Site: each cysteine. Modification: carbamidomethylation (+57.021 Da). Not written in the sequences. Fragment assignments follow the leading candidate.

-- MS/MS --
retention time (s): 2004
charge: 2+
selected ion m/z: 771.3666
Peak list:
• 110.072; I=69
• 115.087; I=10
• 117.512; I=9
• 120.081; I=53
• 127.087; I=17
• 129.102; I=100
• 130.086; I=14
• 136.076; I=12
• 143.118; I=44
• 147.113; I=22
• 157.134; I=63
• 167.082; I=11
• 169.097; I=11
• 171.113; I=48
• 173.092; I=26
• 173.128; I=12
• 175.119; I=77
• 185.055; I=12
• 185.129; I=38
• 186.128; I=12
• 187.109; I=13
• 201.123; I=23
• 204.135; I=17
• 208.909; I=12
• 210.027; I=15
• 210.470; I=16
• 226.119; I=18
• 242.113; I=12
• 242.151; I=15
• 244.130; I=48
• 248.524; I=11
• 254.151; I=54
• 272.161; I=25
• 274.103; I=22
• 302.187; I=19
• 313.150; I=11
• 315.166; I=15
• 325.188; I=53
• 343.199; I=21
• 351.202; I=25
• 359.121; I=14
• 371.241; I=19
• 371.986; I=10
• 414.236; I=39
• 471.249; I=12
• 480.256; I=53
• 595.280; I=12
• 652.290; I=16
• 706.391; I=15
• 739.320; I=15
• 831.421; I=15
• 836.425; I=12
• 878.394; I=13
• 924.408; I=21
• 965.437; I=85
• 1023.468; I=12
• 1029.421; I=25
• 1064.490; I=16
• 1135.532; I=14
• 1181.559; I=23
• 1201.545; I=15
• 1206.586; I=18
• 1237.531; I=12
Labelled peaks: 175.119 is y_1 +R; 480.256 is y_4 +TGF; 595.280 is y_5 +D; 1029.421 is y_9; 171.113 is b_2 +AV; 272.161 is b_3 +T; 343.199 is b_4 +A; 414.236 is b_5 +A; 965.437 is y_9-CH4SO; 1206.586 is y_12-CH4SO; 254.151 is b_3-H2O; 325.188 is b_4-H2O; 143.118 is a_2; 226.119 is internal-TAA-H2O; 242.151 is internal-AAV; 244.130 is internal-TAA; 274.103 is internal-DTG; 120.081 is imm F
Call: AVTAAVSAM(ox)EDTGFR - 0.99
Mass error: -0.3 ppm
Cleavages seen: 8 of 14
Protein's organism: Phaeodactylum tricornutum

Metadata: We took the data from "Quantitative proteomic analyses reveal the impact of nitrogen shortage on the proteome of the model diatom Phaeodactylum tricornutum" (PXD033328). The biological source of the sample is Phaeodactylum tricornutum. Conditions of this sample: strain: Pt1 CCMP2561; material: cells; time: 7 days. For digestion, trypsin was used. The fragmentation method was HCD, and the measurements were made on Q Exactive HF.